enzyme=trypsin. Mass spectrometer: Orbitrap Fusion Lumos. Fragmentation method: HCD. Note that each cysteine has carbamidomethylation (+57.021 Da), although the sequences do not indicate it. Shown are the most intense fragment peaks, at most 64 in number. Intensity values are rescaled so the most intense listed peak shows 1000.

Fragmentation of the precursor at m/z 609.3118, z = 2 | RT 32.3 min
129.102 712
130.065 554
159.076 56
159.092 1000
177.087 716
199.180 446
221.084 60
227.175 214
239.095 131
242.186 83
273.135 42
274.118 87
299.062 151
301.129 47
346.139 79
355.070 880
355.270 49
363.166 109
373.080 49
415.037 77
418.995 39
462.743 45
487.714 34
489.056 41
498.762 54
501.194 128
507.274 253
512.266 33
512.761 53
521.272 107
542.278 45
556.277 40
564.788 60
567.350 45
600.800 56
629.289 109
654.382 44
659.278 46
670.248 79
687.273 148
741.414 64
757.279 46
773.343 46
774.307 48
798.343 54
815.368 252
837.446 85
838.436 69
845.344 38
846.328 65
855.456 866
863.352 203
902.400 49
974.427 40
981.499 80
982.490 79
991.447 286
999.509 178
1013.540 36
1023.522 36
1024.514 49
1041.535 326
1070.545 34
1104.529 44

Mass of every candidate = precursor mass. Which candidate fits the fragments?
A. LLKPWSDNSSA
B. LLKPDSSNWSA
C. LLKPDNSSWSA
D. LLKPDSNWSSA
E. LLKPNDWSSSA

Pick B, LLKPDSSNWSA. Matching the b and y ions to the spectrum gives 9 for A, 14 for B, 12 for C, 11 for D and 9 for E.

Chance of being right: 99%
What each peak is: 159.076 is y2-H2O; 159.092 is imm(W); 177.087 is y2; 199.180 is a2; 227.175 is b2; 242.186 is int(LK); 273.135 is int(NW-CO); 274.118 is int(WS); 301.129 is int(NW); 355.270 is b3; 363.166 is y3; 487.714 is y9-NH3^2; 501.194 is int(PDSSN); 512.266 is b9-H2O^2; 512.761 is b9-NH3^2; 521.272 is b9^2; 556.277 is b10-NH3^2; 564.788 is b10^2; 567.350 is b5; 600.800 is precursor-NH3^2; 654.382 is b6; 687.273 is int(PDSSNW); 741.414 is b7; 837.446 is b8-H2O; 838.436 is b8-NH3; 845.344 is y8-H2O; 846.328 is y8-NH3; 855.456 is b8; 863.352 is y8; 974.427 is y9-NH3; 991.447 is y9; 1013.540 is a9; 1023.522 is b9-H2O; 1024.514 is b9-NH3; 1041.535 is b9; 1104.529 is y10